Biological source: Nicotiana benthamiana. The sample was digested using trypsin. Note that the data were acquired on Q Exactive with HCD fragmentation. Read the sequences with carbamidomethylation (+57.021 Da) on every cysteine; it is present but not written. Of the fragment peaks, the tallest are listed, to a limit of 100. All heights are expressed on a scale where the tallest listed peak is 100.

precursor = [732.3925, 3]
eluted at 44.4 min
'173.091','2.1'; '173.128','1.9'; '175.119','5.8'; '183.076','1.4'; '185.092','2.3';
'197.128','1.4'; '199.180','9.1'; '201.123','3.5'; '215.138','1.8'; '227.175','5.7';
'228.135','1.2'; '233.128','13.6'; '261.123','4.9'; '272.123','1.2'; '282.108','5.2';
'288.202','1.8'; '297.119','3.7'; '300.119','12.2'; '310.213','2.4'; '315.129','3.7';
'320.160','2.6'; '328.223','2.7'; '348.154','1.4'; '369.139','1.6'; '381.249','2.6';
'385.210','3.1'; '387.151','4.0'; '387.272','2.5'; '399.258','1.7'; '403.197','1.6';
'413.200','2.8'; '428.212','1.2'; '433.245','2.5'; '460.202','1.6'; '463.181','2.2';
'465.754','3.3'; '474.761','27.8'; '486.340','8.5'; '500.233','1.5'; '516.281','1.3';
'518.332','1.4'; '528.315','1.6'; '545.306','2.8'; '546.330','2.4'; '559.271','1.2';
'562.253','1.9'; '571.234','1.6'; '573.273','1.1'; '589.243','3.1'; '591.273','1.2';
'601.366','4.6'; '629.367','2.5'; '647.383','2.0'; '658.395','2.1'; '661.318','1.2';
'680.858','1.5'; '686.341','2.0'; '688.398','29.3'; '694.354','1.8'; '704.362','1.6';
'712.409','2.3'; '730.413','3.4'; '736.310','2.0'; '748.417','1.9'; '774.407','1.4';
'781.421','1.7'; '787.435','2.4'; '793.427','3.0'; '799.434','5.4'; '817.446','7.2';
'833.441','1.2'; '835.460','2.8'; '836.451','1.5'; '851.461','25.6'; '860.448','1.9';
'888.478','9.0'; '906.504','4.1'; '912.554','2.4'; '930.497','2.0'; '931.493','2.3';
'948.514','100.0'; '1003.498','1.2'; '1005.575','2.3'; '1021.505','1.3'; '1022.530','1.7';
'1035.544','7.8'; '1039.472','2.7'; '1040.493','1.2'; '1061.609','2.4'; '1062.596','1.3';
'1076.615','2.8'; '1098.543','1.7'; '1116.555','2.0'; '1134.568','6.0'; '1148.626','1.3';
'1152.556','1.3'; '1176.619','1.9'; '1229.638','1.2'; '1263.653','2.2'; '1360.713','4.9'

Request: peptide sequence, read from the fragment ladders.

The precursor appears at m/z 732.3925 with charge 3+; its neutral mass is 2194.156 Da.

Take water plus a proton (19.018) as the start and read the y series from the C-terminus:
y1 175.119: +156.101 = R
y2 288.202: +113.083 = L/I
y3 387.272: +99.070 = V
y4 486.340: +99.068 = V
y5 601.366: +115.026 = D
y6 688.398: +87.032 = S
y7 851.461: +163.063 = Y
y8 948.514: +97.053 = P
y9 1061.609: +113.095 = L/I
y10 1176.619: +115.010 = D
y11 1263.653: +87.034 = S
y12 1360.713: +97.060 = P
Final y -> MH+: 834.45 = a stretch of undetermined residues

b ions, from the N-terminus, starting at a proton (1.007):
b2 227.175: +226.168 = tentatively L/I + L/I
b3 328.223: +101.048 = T
b4 399.258: +71.035 = A
b5 546.330: +147.072 = F
b6 647.383: +101.053 = T
b7 748.417: +101.034 = T
b8 835.460: +87.043 = S
b? 1134.568: +299.108 = a stretch of undetermined residues

From these steps alone: {226.168}TAFTTSPSDLPYSDVVLR. L stands for leucine or isoleucine, which have the same mass.

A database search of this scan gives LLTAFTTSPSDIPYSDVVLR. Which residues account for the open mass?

The gap of 226.168 is LL, calculated 226.168.
The whole peptide comes to 2194.152 Da, against 2194.156 measured.

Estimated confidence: 0.99
Peaks accounted for: y1 at 175.119, y2 at 288.202, y3 at 387.272, y4 at 486.340, y5 at 601.366, y6 at 688.398, y7 at 851.461, y8 at 948.514, y8²⁺ at 474.761, y9 at 1061.609, y10 at 1176.619, y11 at 1263.653, y12 at 1360.713, y12²⁺ at 680.858, b2 at 227.175, b3 at 328.223, b4 at 399.258, b5 at 546.330, b6 at 647.383, b7 at 748.417, b8 at 835.460, b11 at 1134.568, y7-H2O at 833.441, y8-H2O at 930.497, y8-NH3 at 931.493, y8-H2O²⁺ at 465.754, b3-H2O at 310.213, b4-H2O at 381.249, b5-H2O at 528.315, b6-H2O at 629.367, b7-H2O at 730.413, b8-H2O at 817.446, b11-H2O at 1116.555, b12-H2O at 1229.638, a2 at 199.180, a5 at 518.332, int(TA) at 173.091, int(SP) at 185.092, int(LT-H2O) at 197.128, int(LT) at 215.138, int(PY-CO) at 233.128, int(PY) at 261.123, int(SPS) at 272.123, int(PSD-H2O) at 282.108, int(PSD) at 300.119, int(TAF) at 320.160, int(PYS) at 348.154, int(SPSD) at 387.151, int(PSDI) at 413.200, int(LTAF) at 433.245, int(PYSD) at 463.181, int(PYSDV) at 562.253, int(PYSDVV) at 661.318